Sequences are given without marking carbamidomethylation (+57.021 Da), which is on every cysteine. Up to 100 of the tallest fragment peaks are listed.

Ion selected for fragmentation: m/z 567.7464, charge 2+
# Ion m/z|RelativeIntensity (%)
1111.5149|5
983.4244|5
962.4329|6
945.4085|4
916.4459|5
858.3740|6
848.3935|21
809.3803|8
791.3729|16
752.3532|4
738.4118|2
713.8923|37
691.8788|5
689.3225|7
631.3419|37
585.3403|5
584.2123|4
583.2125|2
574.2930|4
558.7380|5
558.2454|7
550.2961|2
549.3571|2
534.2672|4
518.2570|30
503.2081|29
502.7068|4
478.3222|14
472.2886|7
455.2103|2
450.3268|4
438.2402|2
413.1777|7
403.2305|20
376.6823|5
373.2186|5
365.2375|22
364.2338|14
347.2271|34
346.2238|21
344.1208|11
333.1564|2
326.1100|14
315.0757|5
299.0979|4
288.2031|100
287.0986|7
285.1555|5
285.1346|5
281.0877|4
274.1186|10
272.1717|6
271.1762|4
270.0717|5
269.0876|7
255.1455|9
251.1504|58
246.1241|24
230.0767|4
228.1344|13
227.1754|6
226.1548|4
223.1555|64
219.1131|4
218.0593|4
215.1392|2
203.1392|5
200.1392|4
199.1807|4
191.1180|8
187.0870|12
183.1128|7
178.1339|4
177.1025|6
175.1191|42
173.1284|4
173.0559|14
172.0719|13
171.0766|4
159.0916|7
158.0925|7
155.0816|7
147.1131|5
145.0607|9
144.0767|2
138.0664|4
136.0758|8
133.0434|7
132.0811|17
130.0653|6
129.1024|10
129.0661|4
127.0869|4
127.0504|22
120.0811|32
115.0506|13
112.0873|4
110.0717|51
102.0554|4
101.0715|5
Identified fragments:
112.0873 → immonium R-NH3
133.0434 → immonium C(cam)
145.0607 → a2
158.0925 → y1-NH3
173.0559 → b2
175.1191 → y1
269.0876 → b3-H2O
270.0717 → b3-NH3
271.1762 → y2-NH3
287.0986 → b3
288.2031 → y2
326.1100 → b4-H2O
344.1208 → b4
403.2305 → y3
518.2570 → y4
558.7380 → parent-H2O(2+)
631.3419 → y5
791.3729 → y6
848.3935 → y7
945.4085 → y8-NH3
962.4329 → y8
Possible identities:
1. GDNGCLDDIR [0.99]
Modified residues: only the fixed ones
Error: +1.0 ppm
Matched intensity: 32%
Backbone bonds with an ion: 8 of 9
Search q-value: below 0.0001
From protein: Hexokinase-1 (HK1, P19367)
Location: 713-722
Residues the ladder does not order: G1-D2

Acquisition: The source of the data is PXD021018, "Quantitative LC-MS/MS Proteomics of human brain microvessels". Sample organism: Homo sapiens. Label-free quantitative proteomics of microvessels isolated from human brain samples to measure drug-metabolizing enzymes, transporters and other proteins for use in physiologically based pharmacokinetic models. The samples are individual donor brains. Sample details: material: brain microvessels; extract: tryptic peptides (FASP). The peptides come from proteins digested with trypsin. The peptide ions were fragmented by HCD; the mass spectrometer was Q Exactive HF.